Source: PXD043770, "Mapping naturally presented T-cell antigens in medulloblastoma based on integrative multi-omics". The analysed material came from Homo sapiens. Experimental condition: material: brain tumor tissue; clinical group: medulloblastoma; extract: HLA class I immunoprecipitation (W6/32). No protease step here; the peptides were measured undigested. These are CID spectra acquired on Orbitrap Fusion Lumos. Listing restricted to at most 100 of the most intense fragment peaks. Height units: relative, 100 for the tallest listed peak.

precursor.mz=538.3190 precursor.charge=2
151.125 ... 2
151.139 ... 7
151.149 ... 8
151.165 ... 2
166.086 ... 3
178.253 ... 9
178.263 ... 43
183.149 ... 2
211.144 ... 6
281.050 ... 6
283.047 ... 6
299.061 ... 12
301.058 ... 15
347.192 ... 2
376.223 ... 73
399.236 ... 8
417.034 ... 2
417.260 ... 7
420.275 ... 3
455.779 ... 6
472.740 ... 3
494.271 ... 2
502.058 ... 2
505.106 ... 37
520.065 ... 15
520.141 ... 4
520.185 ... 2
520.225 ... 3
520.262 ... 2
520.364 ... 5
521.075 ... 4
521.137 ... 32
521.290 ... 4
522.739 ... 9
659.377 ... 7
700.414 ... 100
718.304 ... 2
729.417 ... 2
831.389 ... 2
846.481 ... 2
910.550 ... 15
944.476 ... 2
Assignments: 166.086 y1+, 376.223 y3+, 659.377 y6+, 417.260 b3+, 700.414 b6+, 399.236 b7++, 910.550 b8+, 455.779 b8++, 183.149 internal PL-CO, 211.144 internal PL
First choice: RLFPSVPLF [0.98]
Elemental formula: C54H82N12O11
Calculated mass: 1074.6226 Da
Mass error: +0.8 ppm
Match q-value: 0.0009
From protein: Cytochrome P450 4V2 (CYP4V2, Q6ZWL3)
Neutral mass: 1074.623 Da